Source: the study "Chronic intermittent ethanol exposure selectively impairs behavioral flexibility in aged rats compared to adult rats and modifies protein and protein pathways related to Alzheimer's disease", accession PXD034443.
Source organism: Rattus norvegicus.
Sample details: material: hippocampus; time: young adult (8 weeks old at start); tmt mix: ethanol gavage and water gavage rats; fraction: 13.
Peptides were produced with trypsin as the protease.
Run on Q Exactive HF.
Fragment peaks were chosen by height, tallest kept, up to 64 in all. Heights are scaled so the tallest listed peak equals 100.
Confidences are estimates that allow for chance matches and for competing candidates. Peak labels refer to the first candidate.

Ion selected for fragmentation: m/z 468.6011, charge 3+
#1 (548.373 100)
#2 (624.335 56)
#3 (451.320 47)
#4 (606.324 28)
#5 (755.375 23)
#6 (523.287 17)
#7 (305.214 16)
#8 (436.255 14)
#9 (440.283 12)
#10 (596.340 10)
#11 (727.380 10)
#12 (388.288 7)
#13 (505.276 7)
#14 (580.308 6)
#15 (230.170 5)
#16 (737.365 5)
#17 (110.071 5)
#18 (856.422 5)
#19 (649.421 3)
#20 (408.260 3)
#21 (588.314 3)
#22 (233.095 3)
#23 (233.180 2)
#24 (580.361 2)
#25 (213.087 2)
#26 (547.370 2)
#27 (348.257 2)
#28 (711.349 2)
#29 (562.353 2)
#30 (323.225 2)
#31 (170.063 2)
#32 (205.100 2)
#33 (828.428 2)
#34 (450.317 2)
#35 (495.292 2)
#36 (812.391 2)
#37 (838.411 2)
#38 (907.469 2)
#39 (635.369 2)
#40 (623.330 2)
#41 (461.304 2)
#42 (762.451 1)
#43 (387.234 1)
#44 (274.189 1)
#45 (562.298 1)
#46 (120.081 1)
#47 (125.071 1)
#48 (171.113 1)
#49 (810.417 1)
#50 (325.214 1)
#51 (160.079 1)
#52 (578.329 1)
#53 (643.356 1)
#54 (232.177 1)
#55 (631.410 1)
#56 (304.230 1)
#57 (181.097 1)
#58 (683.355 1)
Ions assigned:
205.10	internal TM-CO
233.10	internal TM
305.21	whole tag
325.21	y3++
408.26	a1
436.26	b1
451.32	y1
495.29	a2
505.28	b2-H2O
523.29	b2
548.37	y2
596.34	a3
606.32	b3-H2O
624.34	b3
631.41	y3-H2O
649.42	y3
727.38	a4
737.37	b4-H2O
755.38	b4
762.45	y4-H2O
828.43	a5
838.41	b5-H2O
856.42	b5
Matches:
* (+304.21)-MSTMTPK(+304.21) - firm
PTMs: a TMTpro tag on the N-terminus and a TMTpro tag on K7
Molecular formula: C48[13C]14H108N10[15N]4O17S2
Calculated monoisotopic mass: 1402.7809 Da
Share of listed intensity explained: 81%
Backbone bonds with an ion: 6 of 6
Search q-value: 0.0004